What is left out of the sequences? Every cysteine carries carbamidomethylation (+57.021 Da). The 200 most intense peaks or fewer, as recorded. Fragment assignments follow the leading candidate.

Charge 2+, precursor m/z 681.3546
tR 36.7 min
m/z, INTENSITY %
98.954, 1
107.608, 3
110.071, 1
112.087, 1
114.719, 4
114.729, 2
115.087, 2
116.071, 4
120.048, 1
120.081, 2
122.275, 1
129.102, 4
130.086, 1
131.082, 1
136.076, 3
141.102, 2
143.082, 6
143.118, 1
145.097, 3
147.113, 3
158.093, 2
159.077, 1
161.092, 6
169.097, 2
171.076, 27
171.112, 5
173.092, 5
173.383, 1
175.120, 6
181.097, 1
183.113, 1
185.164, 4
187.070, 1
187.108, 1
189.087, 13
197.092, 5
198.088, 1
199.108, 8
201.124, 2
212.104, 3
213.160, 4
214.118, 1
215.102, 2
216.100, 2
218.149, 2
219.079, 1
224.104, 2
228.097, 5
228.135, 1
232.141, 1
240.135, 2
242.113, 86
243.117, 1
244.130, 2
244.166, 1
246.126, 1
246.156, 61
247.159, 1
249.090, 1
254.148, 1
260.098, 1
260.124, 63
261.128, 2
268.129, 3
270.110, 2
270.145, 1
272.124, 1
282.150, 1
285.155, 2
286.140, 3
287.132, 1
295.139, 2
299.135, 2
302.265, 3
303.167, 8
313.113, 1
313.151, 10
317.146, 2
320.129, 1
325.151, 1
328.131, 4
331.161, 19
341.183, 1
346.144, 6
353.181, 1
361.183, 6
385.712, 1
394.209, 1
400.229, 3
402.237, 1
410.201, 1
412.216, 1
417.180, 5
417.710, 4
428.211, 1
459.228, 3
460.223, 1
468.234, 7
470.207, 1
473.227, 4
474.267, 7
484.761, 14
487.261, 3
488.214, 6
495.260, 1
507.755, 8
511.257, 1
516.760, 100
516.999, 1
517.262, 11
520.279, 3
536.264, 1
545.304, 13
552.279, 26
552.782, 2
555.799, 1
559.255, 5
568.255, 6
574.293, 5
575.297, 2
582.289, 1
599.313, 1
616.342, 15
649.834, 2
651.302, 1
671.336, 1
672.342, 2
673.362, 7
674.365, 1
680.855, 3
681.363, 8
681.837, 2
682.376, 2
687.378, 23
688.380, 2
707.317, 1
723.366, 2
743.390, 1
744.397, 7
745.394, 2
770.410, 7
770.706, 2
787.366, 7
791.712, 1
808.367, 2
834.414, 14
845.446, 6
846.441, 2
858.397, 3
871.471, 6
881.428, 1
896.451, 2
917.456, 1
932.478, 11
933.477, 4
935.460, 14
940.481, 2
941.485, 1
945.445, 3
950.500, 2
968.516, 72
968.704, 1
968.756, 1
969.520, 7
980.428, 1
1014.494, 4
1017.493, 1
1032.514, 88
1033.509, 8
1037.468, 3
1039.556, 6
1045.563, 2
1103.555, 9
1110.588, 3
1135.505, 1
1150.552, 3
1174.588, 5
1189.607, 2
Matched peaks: y1 (175.12), y2 (232.14), y4 (400.23), y5 (487.26), y6 (574.29), y7 (673.36), y8 (744.40), y9 (845.45), y10 (932.48), y11 (1045.56), y13 (1189.61), b2 (173.09), b4 (317.15), y1-NH3 (158.09), b3-H2O (212.10), b4-H2O (299.14), b5-H2O (412.22), b8-H2O (671.34), b9-H2O (770.41), a2 (145.10), prec-H2O++ (672.34), imm R-NH3 (112.09), y6 iso1 (575.30), y7 iso1 (674.37), y8 iso1 (745.39), y10 iso1 (933.48)
Best candidate: ATGSLSTAVSSPAGR
Confidence in the match: probable, 90%
Mods: none
Calculated mass: 1360.6947 Da
Share of listed intensity explained: 8%
Bonds covered: 11 of 14
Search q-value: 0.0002
Source protein: Uncharacterized protein (Esi_0082_0051, D8LTI9)
Position in protein: 236-250
Neutral mass: 1360.695 Da
Order taken from the database: A1-T2, G3-S4, P12-A13
Likely co-fragmented peptide: STAAPTM(ox)AAALDAR, 2+, precursor 681.84. Ions: b2 (189.09), y2 (246.16), b3 (260.12), b4 (331.16), y3 (361.18), b5 (428.21), y4 (474.27), y5 (545.30), y6 (616.34), y7 (687.38), y8 (834.41), y9 (935.46), y10 (1032.51), y11 (1103.56), y12 (1174.59)

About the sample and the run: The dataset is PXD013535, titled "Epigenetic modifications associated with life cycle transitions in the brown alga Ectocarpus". The sample material stems from Ectocarpus siliculosus. Sample details: strain: Ec32; material: histones from isolated nuclei; extract: acid-extracted histones, SDS-PAGE gel band, protease digest. Proteolysis was carried out with trypsin. Instrument = Q Exactive HF-X; fragmentation = HCD.